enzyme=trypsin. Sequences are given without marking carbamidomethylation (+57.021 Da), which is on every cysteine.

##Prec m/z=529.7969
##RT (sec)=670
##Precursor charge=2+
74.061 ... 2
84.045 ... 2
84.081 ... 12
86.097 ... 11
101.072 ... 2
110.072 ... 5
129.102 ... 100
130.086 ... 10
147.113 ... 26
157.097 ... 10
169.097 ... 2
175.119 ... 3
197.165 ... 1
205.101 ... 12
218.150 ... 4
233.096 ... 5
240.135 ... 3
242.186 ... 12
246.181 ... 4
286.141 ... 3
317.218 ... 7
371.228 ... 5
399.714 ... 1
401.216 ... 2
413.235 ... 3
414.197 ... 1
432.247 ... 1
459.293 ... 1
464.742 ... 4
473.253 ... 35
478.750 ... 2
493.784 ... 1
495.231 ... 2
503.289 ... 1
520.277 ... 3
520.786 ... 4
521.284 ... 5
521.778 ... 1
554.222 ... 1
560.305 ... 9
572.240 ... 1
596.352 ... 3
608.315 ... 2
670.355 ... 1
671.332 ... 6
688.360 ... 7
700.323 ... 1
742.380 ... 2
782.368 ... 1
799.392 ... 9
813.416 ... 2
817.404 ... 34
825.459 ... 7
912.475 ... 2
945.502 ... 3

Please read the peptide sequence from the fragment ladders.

The precursor's neutral mass is 1057.579 Da, given m/z 529.7969 and charge 2+.

y series, reading in from the C-terminus, initial value water plus a proton (19.018):
y1 147.113: +128.095 = K
y2 246.181: +99.068 = V
y3 317.218: +71.037 = A
y4 432.247: +115.029 = D
y5 503.289: +71.042 = A
y6 560.305: +57.016 = G
y7 688.360: +128.055 = Q
y8 817.404: +129.044 = E
y9 945.502: +128.098 = K
Last y ion to MH+: 113.08 = L/I

In the b series, reading runs from the N-terminus and begins at a proton (1.007):
b2 242.186: +241.179 = possibly K + L/I
b3 371.228: +129.042 = E
b? 742.380: +371.152 = residues not identified by this step
b? 813.416: +71.036 = A
b? 912.475: +99.059 = V
From the final b ion to the full peptide (MH+, water subtracted): 128.10 = K

Assigned peptide IKEQGADAVK, theoretical mass 1057.577 Da. Note that the steps do not separate L from I.

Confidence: 0.99
Labelled peaks: 129.102 y1-H2O, 473.253 y9^2+, 817.404 y8, 147.113 y1, 84.081 imm K-NH3, 242.186 b2, 86.097 imm L/I, 130.086 y1-NH3, 560.305 y6, 799.392 y8-H2O, 317.218 y3, 688.360 y7, 671.332 y7-NH3, 521.284 precursor-NH3^2+, 371.228 b3, 464.742 y9-NH3^2+, 520.786 precursor-H2O^2+, 246.181 y2, 945.502 y9, 286.141 internal DAV, 813.416 b8, 742.380 b7, 84.045 imm E-H2O, 912.475 b9, 101.072 imm Q, 670.355 y7-H2O, 503.289 y5, 432.247 y4